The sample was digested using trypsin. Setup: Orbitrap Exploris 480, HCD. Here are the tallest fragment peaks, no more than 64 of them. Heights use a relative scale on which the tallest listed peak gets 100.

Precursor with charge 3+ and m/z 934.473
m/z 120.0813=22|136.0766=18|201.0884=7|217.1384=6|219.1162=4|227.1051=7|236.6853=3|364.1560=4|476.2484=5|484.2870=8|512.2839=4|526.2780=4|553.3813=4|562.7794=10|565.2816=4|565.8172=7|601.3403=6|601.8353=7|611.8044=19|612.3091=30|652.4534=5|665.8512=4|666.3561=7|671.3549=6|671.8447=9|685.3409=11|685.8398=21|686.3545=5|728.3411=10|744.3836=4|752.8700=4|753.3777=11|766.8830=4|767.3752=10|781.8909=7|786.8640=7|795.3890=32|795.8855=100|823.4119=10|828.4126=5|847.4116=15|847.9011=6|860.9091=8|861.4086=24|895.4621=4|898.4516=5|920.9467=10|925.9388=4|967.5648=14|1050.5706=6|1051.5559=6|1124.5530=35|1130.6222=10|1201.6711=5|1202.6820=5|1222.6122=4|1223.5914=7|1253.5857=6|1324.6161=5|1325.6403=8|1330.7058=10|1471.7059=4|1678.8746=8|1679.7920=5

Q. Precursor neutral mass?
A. 2800.397 Da, found by subtracting 1.00728 from the m/z and multiplying the difference by 3.

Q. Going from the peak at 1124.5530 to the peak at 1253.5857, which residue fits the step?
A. The observed gap, 129.0327, agrees with the residue mass of glutamate (E), 129.0426.

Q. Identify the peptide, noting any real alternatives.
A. RALLVVDEAYAEFAEPEAVYSTMAR
Probability correct: 0.99
Alternatives: -

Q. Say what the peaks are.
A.
imm F	120.0813
imm Y	136.0766
b9++	484.2870
b5	553.3813
y10++	562.7794
y5	565.2816
b10++	565.8172
b11++	601.3403
b6	652.4534
b12++	665.8512
b12++ isotope	666.3561
y6	728.3411
y8	898.4516
b9	967.5648
y10	1124.5530
b10	1130.6222
b11	1201.6711
b11 isotope	1202.6820
y11	1253.5857
y12	1324.6161
b12	1330.7058
y13	1471.7059

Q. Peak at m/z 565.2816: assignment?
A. The ion y5 accounts for m/z 565.2816: the last 5 residues (STMAR), charge 1+.

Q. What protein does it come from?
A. Histidinol-phosphate aminotransferase (hisC, A0A4P6HH18, Solidesulfovibrio carbinolicus), residues 189 to 213.

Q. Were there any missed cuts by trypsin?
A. 1: after R1.

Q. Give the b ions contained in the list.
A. b5, b6, b9, b10, b11 and b12.